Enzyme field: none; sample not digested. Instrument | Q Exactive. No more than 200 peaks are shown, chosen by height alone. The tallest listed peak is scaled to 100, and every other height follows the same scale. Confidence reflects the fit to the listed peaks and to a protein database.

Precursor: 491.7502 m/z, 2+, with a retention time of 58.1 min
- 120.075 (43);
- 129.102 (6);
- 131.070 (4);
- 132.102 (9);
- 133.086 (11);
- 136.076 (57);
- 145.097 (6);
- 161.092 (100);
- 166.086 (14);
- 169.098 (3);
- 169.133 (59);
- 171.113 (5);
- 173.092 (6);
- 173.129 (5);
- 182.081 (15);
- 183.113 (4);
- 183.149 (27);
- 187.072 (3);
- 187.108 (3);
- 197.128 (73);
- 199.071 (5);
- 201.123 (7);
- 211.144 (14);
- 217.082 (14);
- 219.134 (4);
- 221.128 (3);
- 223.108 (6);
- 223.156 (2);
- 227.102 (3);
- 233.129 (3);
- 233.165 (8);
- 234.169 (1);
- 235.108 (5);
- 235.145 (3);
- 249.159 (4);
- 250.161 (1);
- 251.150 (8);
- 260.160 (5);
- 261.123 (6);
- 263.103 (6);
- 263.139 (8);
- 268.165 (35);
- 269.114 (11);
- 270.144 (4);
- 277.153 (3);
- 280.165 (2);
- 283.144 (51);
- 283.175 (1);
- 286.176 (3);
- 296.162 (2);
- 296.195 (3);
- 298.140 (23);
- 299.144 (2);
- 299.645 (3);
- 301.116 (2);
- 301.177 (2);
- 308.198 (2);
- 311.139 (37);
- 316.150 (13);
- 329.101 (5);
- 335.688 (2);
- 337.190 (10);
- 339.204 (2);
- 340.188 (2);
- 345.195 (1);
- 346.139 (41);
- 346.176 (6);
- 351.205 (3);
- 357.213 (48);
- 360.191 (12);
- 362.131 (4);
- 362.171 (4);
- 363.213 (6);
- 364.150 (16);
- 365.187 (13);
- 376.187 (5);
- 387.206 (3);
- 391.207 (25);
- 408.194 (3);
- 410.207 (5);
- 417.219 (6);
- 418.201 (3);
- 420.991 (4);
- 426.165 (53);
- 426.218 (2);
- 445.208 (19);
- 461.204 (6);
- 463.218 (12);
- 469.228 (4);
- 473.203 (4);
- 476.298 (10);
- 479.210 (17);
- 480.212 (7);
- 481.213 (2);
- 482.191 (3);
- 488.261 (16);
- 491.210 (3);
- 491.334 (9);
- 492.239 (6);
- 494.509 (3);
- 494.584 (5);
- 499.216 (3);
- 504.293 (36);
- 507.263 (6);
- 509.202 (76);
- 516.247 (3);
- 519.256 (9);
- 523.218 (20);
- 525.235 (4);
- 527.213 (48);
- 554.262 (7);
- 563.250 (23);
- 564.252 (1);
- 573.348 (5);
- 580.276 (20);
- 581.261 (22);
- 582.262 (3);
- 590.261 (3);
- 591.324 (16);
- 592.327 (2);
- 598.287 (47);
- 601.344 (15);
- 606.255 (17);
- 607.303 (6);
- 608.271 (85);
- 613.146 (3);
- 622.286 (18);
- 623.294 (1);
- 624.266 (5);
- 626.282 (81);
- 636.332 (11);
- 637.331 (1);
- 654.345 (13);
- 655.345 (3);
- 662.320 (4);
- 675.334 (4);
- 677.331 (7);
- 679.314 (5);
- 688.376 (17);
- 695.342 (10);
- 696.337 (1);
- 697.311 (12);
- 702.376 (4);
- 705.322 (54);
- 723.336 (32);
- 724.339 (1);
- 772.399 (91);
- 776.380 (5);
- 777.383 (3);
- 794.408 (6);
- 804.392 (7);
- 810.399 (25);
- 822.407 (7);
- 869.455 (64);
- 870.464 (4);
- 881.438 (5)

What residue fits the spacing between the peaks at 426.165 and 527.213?
gap=101.048; residue=threonine (T); residue mass=101.048

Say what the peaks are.
161.092 y2 | 260.160 y3 | 357.213 y4 | 311.139 b2 | 426.165 b3 | 527.213 b4 | 626.282 b5 | 723.336 b6 | 822.407 b7 | 339.204 y4-H2O | 654.345 y7-H2O | 509.202 b4-H2O | 608.271 b5-H2O | 705.322 b6-H2O | 804.392 b7-H2O | 283.144 a2 | 499.216 a4 | 598.287 a5 | 695.342 a6 | 794.408 a7 | 268.165 internal PVA | 296.195 internal VPV | 298.140 internal DTV-H2O | 316.150 internal DTV | 346.139 internal FDT-H2O | 364.150 internal FDT | 463.218 internal FDTV | 136.076 imm. Y | 299.144 internal DTV-H2O isotope | 655.345 y7-H2O isotope | 724.339 b6 isotope

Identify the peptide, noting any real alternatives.
YFDTVPVAA
Match confidence: 0.99
Apparently also in the isolation window: LPPGVHISY (2+, m/z 491.77): 182.081 y1 | 211.144 b2 | 269.114 y2 | 308.198 b3 | 519.256 y4 | 601.344 b6 | 772.399 y7 | 869.455 y8